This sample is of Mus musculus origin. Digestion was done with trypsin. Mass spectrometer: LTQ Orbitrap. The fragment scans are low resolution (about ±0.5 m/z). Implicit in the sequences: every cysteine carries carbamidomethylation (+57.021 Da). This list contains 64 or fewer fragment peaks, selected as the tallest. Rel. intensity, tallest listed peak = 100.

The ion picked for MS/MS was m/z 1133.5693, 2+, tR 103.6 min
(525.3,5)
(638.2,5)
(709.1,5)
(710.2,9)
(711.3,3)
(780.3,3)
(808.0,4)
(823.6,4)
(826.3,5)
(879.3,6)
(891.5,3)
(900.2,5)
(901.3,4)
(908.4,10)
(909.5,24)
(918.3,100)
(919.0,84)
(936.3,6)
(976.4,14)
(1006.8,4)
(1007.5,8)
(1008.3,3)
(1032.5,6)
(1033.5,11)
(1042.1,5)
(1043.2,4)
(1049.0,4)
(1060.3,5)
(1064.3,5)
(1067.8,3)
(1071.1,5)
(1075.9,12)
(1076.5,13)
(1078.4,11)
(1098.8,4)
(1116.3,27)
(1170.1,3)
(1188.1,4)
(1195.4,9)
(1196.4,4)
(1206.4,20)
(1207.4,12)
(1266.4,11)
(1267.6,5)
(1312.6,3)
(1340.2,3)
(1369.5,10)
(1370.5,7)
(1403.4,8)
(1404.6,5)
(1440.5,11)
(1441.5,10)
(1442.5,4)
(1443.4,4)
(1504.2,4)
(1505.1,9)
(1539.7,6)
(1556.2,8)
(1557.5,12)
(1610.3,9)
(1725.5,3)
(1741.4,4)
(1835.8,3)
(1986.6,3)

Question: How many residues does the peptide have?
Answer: A total of 20 residues.

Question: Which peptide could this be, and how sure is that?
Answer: DSLDPSFTHAMQLLSVEIEK[Label:13C(6)], 90%

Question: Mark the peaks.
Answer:
710.2 → y6
711.3 → y6 iso1
826.3 → y14(2+)
909.5 → y16-H2O(2+)
918.3 → y16(2+)
936.3 → y8
976.4 → y17(2+)
1032.5 → y18(2+)
1064.3 → y9
1071.1 → b10
1075.9 → y19(2+)
1195.4 → y10
1196.4 → y10 iso1
1266.4 → y11
1267.6 → y11 iso1
1403.4 → y12
1443.4 → b13
1725.5 → b16-NH3
1835.8 → y16

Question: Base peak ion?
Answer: m/z 918.3: y16(2+), the last 16 residues (PSFTHAMQLLSVEIEK), charge 2+.

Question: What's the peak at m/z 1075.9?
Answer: Assignment for m/z 1075.9: y19(2+), i.e. the last 19 residues (SLDPSFTHAMQLLSVEIEK), charge 2+.

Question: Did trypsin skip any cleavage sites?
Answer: Missed cleavages: none.

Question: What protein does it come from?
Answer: KH domain-containing, RNA-binding, signal transduction-associated protein 1 (Khdrbs1, Q60749), residues 112 to 131.